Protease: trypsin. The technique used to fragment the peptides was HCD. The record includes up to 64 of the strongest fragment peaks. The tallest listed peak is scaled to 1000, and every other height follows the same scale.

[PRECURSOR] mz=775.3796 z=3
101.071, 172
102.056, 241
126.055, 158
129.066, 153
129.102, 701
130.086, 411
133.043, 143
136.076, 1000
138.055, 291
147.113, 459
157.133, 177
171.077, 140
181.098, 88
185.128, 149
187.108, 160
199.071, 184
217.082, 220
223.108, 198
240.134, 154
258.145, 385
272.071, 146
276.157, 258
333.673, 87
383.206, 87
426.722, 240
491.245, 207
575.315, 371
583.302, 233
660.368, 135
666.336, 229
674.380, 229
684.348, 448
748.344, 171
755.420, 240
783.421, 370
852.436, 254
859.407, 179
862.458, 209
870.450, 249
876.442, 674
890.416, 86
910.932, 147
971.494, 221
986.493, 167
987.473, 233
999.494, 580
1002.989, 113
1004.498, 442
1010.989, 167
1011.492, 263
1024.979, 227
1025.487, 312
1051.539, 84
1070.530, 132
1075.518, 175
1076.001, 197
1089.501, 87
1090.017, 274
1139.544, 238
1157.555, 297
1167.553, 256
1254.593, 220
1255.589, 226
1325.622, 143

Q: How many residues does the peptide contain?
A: Residue count: 20.

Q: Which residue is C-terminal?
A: K, that is, lysine.

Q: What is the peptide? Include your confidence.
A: RPPTMTVSEASYQSERVEEK (99%)

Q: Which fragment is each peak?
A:
- y1, 147.113
- y2, 276.157
- y5, 660.368
- y7, 876.442
- y8, 1004.498
- y9, 1167.553
- y10, 1254.593
- y11, 1325.622
- b5, 583.302
- b6, 684.348
- b7, 783.421
- b8, 870.450
- b9, 999.494
- b10, 1070.530
- b11, 1157.555
- b16(2+), 910.932
- b18(2+), 1024.979
- b19(2+), 1089.501
- y1-H2O, 129.102
- y1-NH3, 130.086
- y2-H2O, 258.145
- y7-NH3, 859.407
- y8-H2O, 986.493
- y19-H2O(2+), 1075.518
- y19-NH3(2+), 1076.001
- b6-H2O, 666.336
- b6-H2O(2+), 333.673
- b7-H2O(2+), 383.206
- b8-H2O, 852.436
- b8-H2O(2+), 426.722
- b9-H2O(2+), 491.245
- b11-H2O, 1139.544
- a7, 755.420
- a9, 971.494
- int(VS), 187.108
- int(SE-H2O), 199.071
- int(SE), 217.082
- Q immonium, 101.071
- E immonium, 102.056
- Y immonium, 136.076
- b18(2+) 13C, 1025.487
- y10 13C, 1255.589

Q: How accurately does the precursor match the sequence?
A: Against the calculated m/z of 775.3778, the error is +2.4 ppm.

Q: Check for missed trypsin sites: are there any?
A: Yes; the enzyme missed 1, after R16.

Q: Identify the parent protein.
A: LIM domain only protein 7 (LMO7, Q8WWI1), residues 815 to 834.

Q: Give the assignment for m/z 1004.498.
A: m/z 1004.498 is identified as y8, representing the last 8 residues (QSERVEEK), charge 1+.